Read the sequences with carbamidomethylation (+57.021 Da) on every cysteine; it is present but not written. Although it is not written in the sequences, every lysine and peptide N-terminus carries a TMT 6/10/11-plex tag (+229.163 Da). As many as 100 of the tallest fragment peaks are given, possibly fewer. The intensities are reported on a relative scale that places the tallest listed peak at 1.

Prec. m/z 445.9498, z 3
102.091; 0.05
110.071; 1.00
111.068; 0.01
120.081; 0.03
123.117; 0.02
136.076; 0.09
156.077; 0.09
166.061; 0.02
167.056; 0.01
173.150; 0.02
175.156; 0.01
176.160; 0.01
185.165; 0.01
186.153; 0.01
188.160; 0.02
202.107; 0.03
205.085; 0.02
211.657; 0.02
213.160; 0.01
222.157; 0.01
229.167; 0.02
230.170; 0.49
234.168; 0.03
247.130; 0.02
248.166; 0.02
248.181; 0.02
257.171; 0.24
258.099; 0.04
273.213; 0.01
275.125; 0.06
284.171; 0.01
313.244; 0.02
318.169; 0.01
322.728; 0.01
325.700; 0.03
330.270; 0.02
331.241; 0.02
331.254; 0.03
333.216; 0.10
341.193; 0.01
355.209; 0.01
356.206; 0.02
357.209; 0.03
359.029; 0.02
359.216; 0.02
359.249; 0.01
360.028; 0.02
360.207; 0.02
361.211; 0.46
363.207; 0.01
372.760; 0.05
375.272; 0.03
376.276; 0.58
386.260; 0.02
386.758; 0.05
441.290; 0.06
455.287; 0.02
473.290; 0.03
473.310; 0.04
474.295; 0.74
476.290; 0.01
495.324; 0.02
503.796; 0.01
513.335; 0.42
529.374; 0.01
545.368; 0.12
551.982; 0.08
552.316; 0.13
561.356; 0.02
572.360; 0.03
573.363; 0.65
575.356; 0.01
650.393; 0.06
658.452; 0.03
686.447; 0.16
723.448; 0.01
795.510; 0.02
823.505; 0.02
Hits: {"MIVIHHK": "98%"}
Formula: C56[13C]8H108N14[15N]2O12S
Matched intensity: 78%
Cleavages seen: 6 of 6
Protein: Semenogelin-2 (SEMG2, Q02383)
Protein positions: 125-131
Precursor neutral mass: 1334.828 Da
Order taken from the database: none
Peak assignments: 376.28: y1, 513.34: y2, 257.17: y2++, 650.39: y3, 325.70: y3++, 361.21: b1, 474.30: b2, 573.36: b3, 686.45: b4, 823.51: b5, 359.25: y1-NH3, 495.32: y2-H2O, 333.22: a1, 545.37: a3, 658.45: a4, 795.51: a5, 185.17: int(IV-CO), 213.16: int(IV), 247.13: int(HH-CO), 275.13: int(HH), 110.07: immonium H, 230.17: cleaved tag

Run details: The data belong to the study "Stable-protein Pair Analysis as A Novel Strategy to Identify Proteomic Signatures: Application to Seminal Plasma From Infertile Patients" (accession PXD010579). Organism of origin: Homo sapiens. The study sought seminal plasma proteome signatures of infertile men grouped by semen parameters (normozoospermic, asthenozoospermic, oligozoospermic, azoospermic; 4 each). It used TMT 10-plex quantification in two multiplex pools, each with 8 patient samples plus a pooled internal control, and analysed stable-protein pairs. The single deposited run is one multiplexed pool mixing several patient groups. Recorded for this sample: material: seminal plasma. Protein digestion was performed with trypsin. Tandem mass spectra were obtained on LTQ Orbitrap Velos by means of HCD fragmentation.